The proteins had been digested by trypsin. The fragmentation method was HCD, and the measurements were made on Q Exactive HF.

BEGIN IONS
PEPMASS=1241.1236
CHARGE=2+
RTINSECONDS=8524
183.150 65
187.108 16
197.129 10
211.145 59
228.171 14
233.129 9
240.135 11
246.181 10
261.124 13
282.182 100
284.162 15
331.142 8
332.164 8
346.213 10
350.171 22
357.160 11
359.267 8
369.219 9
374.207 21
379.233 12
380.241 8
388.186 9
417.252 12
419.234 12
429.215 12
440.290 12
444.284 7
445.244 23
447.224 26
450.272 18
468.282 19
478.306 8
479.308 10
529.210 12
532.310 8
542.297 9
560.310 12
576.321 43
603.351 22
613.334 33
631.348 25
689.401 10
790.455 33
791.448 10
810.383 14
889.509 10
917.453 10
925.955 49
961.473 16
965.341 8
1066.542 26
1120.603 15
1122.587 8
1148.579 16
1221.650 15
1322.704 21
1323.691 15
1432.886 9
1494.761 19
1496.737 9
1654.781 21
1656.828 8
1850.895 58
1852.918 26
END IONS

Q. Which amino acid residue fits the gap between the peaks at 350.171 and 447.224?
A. The difference is 97.053, which corresponds to proline (P), residue mass 97.053.

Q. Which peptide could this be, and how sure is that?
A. {"SVYPLAPVC[Carbamidomethyl]GDTTGSSVTLGC[Carbamidomethyl]LVK": "99%"}

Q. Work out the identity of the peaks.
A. int. PLA 282.18, int. PL-CO 183.15, int. PL 211.15, y18 1850.90, y18(2+) 925.96, y5 576.32, b6-H2O 613.33, y7 790.46, y21(2+) 1066.54, b4 447.22, b6 631.35, int. YPLA 445.24, b3 350.17, a6 603.35, y16 1654.78, y13 1322.70, int. YPL 374.21, y15 1494.76, b2 187.11, y19(2+) 961.47, y11 1120.60, y12 1221.65, y2-H2O 228.17, int. YP 261.12, b5 560.31, b4-H2O 429.22, int. PLAP 379.23, int. PVC[Carbamidomethyl]GD 529.21, int. PVC[Carbamidomethyl] 357.16, int. PV 197.13, y6 689.40, y2 246.18, y8 889.51, y18-NH3(2+) 917.45, int. YP-CO 233.13, b5-H2O 542.30, int. LGC[Carbamidomethyl] 331.14, int. PLAPV 478.31, y3 359.27, b3-H2O 332.16, a5 532.31

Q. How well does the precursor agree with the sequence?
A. With a calculated m/z of 1241.1218, the error comes to +1.4 ppm.